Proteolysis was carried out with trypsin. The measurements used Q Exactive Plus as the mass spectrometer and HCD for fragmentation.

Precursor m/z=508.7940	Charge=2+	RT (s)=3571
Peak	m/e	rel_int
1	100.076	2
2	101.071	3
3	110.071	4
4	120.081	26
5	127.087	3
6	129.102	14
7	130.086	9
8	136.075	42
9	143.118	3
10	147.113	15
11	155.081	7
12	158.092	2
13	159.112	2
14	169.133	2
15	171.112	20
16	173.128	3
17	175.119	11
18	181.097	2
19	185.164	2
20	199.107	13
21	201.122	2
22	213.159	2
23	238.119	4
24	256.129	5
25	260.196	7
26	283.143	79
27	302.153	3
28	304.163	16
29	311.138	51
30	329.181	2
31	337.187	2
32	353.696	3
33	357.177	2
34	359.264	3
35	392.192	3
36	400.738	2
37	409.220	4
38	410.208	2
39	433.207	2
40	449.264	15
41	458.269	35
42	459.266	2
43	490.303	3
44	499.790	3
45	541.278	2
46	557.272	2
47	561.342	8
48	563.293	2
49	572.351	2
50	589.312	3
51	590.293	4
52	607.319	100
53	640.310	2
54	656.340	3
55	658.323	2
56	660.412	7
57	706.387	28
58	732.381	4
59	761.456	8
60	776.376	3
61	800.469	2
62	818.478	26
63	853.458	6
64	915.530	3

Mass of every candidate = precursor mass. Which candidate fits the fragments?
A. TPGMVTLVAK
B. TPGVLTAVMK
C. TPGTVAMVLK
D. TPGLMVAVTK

TPGTVAMVLK, labeled C. Totals of matched b and y ions: 7 for A, 7 for B, 14 for C and 7 for D.

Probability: 99%
Explained peaks:
147.113 y1 +K
260.196 y2 +L
359.264 y3 +V
490.303 y4 +M
561.342 y5 +A
660.412 y6 +V
761.456 y7 +T
818.478 y8 +G
915.530 y9 +P
458.269 y9++
199.107 b2 +TP
256.129 b3 +G
357.177 b4 +T
658.323 b7 +VAM
129.102 y1-H2O
130.086 y1-NH3
800.469 y8-H2O
400.738 y8-H2O++
449.264 y9-H2O++
181.097 b2-H2O
238.119 b3-H2O
640.310 b7-H2O
171.112 a2
329.181 a4
499.790 precursor-H2O++
302.153 int. VAM
557.272 int. PGTVAM
Looks chimeric with: YFVPTYAR/2 at m/z 508.76, with y1 175.119, b2 311.138, y3 409.220, b3 410.208, y5 607.319, y6 706.387, y7 853.458